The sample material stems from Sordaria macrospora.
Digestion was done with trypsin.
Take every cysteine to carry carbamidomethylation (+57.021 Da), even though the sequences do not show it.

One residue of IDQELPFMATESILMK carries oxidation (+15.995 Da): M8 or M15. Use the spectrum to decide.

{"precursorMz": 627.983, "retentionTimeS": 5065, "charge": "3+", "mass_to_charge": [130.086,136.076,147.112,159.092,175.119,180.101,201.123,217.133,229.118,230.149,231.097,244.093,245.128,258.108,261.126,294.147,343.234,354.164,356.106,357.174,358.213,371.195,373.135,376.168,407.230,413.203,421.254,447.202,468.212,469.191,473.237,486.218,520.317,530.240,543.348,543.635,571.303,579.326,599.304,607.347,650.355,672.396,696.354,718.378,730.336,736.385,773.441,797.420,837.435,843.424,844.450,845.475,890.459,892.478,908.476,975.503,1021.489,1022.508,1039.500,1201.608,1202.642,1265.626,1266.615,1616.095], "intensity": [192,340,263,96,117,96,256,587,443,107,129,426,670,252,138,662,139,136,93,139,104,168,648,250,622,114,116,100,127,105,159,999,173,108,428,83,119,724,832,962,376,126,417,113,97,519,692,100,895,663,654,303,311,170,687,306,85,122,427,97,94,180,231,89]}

M15, not M8, is consistent with y5 at 607.347, y7 at 837.435 and y8 at 908.476. The site is M15, and the peptide is written IDQELPFMATESILM[+15.9949]K.

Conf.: firm
Interpreted peaks:
130.086	y1-NH3
147.112	y1
201.123	a2
217.133	internal PF-CO
229.118	b2
230.149	y2-CH4SO
231.097	internal TE
244.093	internal DQ
245.128	internal PF
258.108	internal QE
261.126	internal LM[+15.9949]
294.147	y2
343.234	y3-CH4SO
357.174	b3
358.213	internal LPF
373.135	internal DQE
376.168	internal PFM
407.230	y3
447.202	internal PFMA
468.212	b4-H2O
469.191	b4-NH3
486.218	b4
520.317	y4
543.348	y5-CH4SO
571.303	a5
599.304	b5
607.347	y5
696.354	b6
718.378	y6-H2O
736.385	y6
773.441	y7-CH4SO
837.435	y7
843.424	b7
890.459	y8-H2O
908.476	y8
1021.489	y9-H2O
1039.500	y9
1265.626	y11-H2O
1266.615	y11-NH3